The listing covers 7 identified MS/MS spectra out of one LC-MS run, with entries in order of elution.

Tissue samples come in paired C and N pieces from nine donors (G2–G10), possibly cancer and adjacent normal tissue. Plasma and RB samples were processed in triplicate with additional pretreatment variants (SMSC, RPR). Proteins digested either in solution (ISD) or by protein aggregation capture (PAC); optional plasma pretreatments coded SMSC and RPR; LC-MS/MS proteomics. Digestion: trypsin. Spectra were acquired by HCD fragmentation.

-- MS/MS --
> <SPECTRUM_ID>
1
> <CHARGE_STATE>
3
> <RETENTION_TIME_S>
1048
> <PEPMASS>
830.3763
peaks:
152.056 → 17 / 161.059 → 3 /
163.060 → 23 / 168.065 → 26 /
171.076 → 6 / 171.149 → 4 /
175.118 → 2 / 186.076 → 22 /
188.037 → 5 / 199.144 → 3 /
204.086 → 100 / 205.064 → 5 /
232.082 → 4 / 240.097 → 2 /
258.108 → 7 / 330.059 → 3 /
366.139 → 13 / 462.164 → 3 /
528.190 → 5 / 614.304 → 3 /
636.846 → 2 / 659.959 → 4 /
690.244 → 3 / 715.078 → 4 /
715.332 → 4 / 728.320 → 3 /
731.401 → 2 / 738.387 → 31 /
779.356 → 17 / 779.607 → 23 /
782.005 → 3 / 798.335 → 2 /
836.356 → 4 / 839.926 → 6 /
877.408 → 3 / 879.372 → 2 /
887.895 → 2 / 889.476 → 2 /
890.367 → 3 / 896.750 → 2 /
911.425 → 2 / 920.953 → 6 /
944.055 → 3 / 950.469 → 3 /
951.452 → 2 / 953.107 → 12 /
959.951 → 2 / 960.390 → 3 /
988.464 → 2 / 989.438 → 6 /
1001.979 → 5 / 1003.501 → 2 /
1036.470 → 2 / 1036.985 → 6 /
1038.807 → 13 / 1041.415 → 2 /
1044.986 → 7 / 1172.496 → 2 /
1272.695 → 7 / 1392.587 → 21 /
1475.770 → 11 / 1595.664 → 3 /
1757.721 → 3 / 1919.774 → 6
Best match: VVAN[Glycan:HexNAc2Hex5]GTGTQGQLK
Reliability: 0.90
Annotated peaks: y7 at 731.401, y9 at 889.476, y10 at 1003.501, b2 at 199.144, a2 at 171.149, HexNAc-2H2O oxonium at 168.065, HexNAc-H2O oxonium at 186.076, HexNAc oxonium at 204.086, HexHexNAc oxonium at 366.139, Hex2HexNAc oxonium at 528.190, Y3^3 at 614.304, Y0^2 at 636.846, Y1^2 at 738.387, Y2^2 at 839.926, Y3^2 at 920.953, Y4^2 at 1001.979, Y0 at 1272.695, Y1 at 1475.770

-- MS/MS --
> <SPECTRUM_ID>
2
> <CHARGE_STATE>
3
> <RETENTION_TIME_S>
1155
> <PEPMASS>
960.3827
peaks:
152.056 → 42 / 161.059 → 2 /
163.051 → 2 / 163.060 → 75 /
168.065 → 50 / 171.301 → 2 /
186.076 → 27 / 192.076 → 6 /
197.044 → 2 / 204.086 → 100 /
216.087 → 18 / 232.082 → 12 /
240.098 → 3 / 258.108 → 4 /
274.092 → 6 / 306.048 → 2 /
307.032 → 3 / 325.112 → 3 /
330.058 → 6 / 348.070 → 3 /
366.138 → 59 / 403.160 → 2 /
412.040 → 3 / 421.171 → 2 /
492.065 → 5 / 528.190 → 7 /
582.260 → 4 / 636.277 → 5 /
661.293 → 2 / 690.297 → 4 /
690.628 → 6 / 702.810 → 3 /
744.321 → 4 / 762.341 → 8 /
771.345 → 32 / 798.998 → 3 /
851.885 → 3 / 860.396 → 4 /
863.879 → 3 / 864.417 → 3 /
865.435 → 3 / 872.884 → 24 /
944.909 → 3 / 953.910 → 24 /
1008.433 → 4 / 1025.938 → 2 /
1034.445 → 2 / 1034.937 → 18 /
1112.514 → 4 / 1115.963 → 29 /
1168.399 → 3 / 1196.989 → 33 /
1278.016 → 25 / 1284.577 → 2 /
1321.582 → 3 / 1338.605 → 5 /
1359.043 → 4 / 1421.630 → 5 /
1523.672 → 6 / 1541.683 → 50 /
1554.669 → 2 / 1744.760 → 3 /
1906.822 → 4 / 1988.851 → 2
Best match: EQYIHENYSR, glycosylated (about 1541 Da of glycan, composition uncertain)
Reliability: 0.90
Annotated peaks: b2 at 258.108, b3 at 421.171, b2-18 at 240.098, b3-18 at 403.160, HexNAc-2H2O oxonium at 168.065, HexNAc-H2O oxonium at 186.076, HexNAc oxonium at 204.086, HexHexNAc oxonium at 366.138, Hex2HexNAc oxonium at 528.190, Y2^3 at 582.260, Y3^3 at 636.277, Y4^3 at 690.297, Y5^3 at 744.321, Y1^2 at 771.345, Y2^2 at 872.884, Y3^2 at 953.910, Y4^2 at 1034.937, Y5^2 at 1115.963, Y0 at 1338.605, Y1 at 1541.683, Y2 at 1744.760, Y3 at 1906.822, Y4^3 13C at 690.628

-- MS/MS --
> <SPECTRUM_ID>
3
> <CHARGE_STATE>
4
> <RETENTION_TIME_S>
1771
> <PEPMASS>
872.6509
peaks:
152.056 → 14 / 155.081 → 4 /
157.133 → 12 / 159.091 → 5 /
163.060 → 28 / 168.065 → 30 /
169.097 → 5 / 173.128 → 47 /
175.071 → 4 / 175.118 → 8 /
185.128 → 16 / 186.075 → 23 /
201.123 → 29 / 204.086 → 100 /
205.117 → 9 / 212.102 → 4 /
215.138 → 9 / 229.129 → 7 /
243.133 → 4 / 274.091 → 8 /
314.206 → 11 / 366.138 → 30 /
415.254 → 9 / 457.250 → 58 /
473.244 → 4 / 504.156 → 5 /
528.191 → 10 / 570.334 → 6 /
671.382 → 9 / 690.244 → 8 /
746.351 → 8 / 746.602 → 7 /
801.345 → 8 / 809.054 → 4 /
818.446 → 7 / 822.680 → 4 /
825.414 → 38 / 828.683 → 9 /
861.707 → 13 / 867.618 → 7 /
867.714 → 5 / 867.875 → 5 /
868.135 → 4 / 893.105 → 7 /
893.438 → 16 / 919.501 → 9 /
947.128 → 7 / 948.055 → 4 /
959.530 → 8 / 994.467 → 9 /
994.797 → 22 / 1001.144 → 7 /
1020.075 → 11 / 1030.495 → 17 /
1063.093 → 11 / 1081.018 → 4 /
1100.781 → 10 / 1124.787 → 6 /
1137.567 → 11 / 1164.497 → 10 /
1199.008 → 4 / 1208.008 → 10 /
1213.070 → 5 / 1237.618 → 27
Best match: TVLTPATNHM[Oxidation]GNVTFTIPANR, glycosylated (about 1216 Da of glycan, composition uncertain)
Reliability: 0.90
Annotated peaks: y1 at 175.118, y4 at 457.250, y4^2 at 229.129, y5 at 570.334, y6 at 671.382, y7 at 818.446, y8 at 919.501, b2 at 201.123, b3 at 314.206, b4 at 415.254, a2 at 173.128, HexNAc-2H2O oxonium at 168.065, HexNAc-H2O oxonium at 186.075, HexNAc oxonium at 204.086, HexHexNAc oxonium at 366.138, Hex2HexNAc oxonium at 528.191, Y1^3 at 825.414, Y2^3 at 893.105, Y3^3 at 947.128, Y4^3 at 1001.144, Y1^2 at 1237.618, internal PA at 169.097, internal LT at 215.138, Y2^3 13C at 893.438

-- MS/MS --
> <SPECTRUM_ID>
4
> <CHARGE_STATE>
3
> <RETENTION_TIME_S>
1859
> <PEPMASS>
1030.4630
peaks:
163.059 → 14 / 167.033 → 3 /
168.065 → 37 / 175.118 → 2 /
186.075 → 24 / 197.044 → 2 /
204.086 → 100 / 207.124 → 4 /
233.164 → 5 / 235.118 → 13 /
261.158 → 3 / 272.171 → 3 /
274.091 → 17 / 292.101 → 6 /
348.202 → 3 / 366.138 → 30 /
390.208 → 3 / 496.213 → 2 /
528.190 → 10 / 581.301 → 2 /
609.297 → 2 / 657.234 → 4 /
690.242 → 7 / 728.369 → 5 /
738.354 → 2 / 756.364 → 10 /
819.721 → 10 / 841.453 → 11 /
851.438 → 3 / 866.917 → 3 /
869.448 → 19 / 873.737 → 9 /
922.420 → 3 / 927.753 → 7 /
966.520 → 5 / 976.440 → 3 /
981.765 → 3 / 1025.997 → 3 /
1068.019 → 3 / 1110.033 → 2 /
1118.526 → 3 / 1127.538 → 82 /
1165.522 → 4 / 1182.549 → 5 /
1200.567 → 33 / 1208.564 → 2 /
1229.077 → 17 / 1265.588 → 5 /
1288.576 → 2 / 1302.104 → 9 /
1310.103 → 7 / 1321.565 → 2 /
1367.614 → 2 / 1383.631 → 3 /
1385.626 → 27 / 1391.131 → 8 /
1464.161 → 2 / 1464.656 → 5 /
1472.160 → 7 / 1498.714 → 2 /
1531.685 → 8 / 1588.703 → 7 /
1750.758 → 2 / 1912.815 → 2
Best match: FLSSSPHLPPSSYFNASGR, glycosylated (about 1038 Da of glycan, composition uncertain)
Reliability: 0.90
Annotated peaks: y1 at 175.118, y4 at 390.208, y11 at 1182.549, b2 at 261.158, b7 at 756.364, b8 at 869.448, b16^2 at 866.917, y11-17 at 1165.522, b7-18 at 738.354, b8-18 at 851.438, a2 at 233.164, a7 at 728.369, a8 at 841.453, HexNAc-2H2O oxonium at 168.065, HexNAc-H2O oxonium at 186.075, HexNAc oxonium at 204.086, HexHexNAc oxonium at 366.138, Hex2HexNAc oxonium at 528.190, Y2^3 at 819.721, Y3^3 at 873.737, Y4^3 at 927.753, Y5^3 at 981.765, Y0^2 at 1025.997, Y1^2 at 1127.538, Y1+Fuc^2 at 1200.567, Y2^2 at 1229.077, Y2+Fuc^2 at 1302.104, Y3^2 at 1310.103, Y4^2 at 1391.131, Y5^2 at 1472.160, internal PH-28 at 207.124, internal PH at 235.118, internal PHL at 348.202

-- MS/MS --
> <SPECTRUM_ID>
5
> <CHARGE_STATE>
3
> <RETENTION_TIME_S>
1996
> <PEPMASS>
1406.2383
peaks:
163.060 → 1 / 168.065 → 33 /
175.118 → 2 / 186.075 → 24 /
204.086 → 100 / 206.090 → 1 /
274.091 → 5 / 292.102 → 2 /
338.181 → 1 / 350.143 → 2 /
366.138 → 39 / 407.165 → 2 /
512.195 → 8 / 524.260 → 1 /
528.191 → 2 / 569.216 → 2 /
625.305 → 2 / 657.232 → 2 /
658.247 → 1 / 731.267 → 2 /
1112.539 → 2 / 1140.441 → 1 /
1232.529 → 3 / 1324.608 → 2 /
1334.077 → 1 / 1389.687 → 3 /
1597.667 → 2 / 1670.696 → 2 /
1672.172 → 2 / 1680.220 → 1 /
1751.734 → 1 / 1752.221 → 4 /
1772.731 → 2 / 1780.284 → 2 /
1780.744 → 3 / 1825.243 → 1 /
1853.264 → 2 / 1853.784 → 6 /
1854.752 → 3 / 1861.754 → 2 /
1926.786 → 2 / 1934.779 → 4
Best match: LGDC[Carbamidomethyl]ISEDSYPDGNITWYR, glycosylated (about 1956 Da of glycan, composition uncertain)
Reliability: 0.90
Annotated peaks: y1 at 175.118, y2 at 338.181, y3 at 524.260, y4 at 625.305, b10 at 1140.441, HexNAc-2H2O oxonium at 168.065, HexNAc-H2O oxonium at 186.075, HexNAc oxonium at 204.086, HexHexNAc oxonium at 366.138, HexHexNAcFuc oxonium at 512.195, Hex2HexNAc oxonium at 528.191, Y1^2 at 1232.529, Y2^2 at 1334.077

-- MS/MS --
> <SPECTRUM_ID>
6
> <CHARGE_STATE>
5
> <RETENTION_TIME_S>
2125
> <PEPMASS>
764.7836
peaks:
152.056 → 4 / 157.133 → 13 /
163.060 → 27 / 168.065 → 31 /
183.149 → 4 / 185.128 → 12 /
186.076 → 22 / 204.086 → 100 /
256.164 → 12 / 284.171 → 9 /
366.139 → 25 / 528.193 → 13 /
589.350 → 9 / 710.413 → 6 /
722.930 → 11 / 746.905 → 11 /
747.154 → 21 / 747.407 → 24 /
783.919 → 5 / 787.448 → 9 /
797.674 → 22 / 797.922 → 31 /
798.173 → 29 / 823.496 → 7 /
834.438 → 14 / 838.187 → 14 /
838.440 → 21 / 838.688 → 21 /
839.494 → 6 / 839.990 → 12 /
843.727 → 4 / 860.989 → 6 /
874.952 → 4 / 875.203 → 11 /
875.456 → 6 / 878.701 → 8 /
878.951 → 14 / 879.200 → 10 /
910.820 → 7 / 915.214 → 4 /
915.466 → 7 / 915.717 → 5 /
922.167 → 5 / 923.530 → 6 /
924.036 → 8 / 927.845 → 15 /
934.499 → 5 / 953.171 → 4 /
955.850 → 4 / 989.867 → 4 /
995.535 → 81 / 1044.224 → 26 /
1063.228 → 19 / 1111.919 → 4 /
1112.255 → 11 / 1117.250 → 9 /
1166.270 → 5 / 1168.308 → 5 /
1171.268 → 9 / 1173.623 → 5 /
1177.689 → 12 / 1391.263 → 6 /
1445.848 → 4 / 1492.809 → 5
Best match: ALAYGEKN[Glycan:HexNAc2Hex3Fuc1]LTFEGPLPEKIELLAHK
Reliability: 0.90
Annotated peaks: y2 at 284.171, y6 at 710.413, y7 at 823.496, y10 at 1177.689, y10^2 at 589.350, y13^2 at 722.930, y14^2 at 787.448, y15^2 at 860.989, b2 at 185.128, b3 at 256.164, y21-17^2 at 1173.623, a2 at 157.133, HexNAc-2H2O oxonium at 168.065, HexNAc-H2O oxonium at 186.076, HexNAc oxonium at 204.086, HexHexNAc oxonium at 366.139, Hex2HexNAc oxonium at 528.193, Y1^4 at 746.905, Y2^4 at 797.674, Y3^4 at 838.187, Y4^4 at 878.701, Y0^3 at 927.845, Y1^3 at 995.535, Y1+Fuc^3 at 1044.224, Y2^3 at 1063.228, Y2+Fuc^3 at 1111.919, Y3^3 at 1117.250, Y4^3 at 1171.268, Y0^2 at 1391.263, Y1^2 at 1492.809, Y1^4 13C at 747.154, Y1^4 13C2 at 747.407, Y2^4 13C at 797.922, Y2^4 13C2 at 798.173, Y3^4 13C at 838.440, Y3^4 13C2 at 838.688, Y4^4 13C at 878.951, Y4^4 13C2 at 879.200, Y2+Fuc^3 13C at 1112.255

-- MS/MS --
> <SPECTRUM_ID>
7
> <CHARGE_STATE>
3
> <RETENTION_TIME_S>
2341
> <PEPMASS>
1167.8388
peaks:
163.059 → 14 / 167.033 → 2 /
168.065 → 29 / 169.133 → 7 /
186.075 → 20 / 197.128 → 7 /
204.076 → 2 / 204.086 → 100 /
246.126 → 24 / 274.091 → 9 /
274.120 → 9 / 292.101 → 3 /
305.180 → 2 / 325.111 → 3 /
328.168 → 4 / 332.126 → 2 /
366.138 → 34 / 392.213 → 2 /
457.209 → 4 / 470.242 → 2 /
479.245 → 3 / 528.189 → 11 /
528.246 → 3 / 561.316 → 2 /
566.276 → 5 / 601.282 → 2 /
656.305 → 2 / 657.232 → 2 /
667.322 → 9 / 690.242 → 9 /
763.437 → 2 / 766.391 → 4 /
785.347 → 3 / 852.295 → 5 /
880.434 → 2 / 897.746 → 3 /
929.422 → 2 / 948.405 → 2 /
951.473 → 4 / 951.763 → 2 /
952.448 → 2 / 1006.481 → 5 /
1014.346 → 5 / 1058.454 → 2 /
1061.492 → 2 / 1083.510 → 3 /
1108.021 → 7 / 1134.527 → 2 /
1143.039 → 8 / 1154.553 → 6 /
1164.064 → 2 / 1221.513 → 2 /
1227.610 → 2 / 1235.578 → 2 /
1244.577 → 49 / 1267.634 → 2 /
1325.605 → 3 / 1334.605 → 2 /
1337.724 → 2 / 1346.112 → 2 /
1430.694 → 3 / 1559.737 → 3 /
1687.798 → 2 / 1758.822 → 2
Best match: C[Carbamidomethyl]IPVMEAQEYIANVTSSSSAK carrying about 1216 Da of N-glycan of unsettled composition
Reliability: 0.90
Annotated peaks: y3 at 305.180, y4 at 392.213, y5 at 479.245, y6 at 566.276, y7 at 667.322, y8 at 766.391, y9 at 880.434, y10 at 951.473, y12 at 1227.610, y19^2 at 1006.481, b2 at 274.120, b4 at 470.242, b5 at 601.282, b8 at 929.422, b9 at 1058.454, b10 at 1221.513, b11 at 1334.605, a2 at 246.126, HexNAc-2H2O oxonium at 168.065, HexNAc-H2O oxonium at 186.075, HexNAc oxonium at 204.086, HexHexNAc oxonium at 366.138, Hex2HexNAc oxonium at 528.189, Y2^3 at 897.746, Y3^3 at 951.763, Y0^2 at 1143.039, Y1^2 at 1244.577, Y2^2 at 1346.112, internal PV-28 at 169.133, internal PV at 197.128, internal PVM at 328.168, internal MEA at 332.126, internal PVME at 457.209, internal PVMEA at 528.246, internal PVMEAQ at 656.305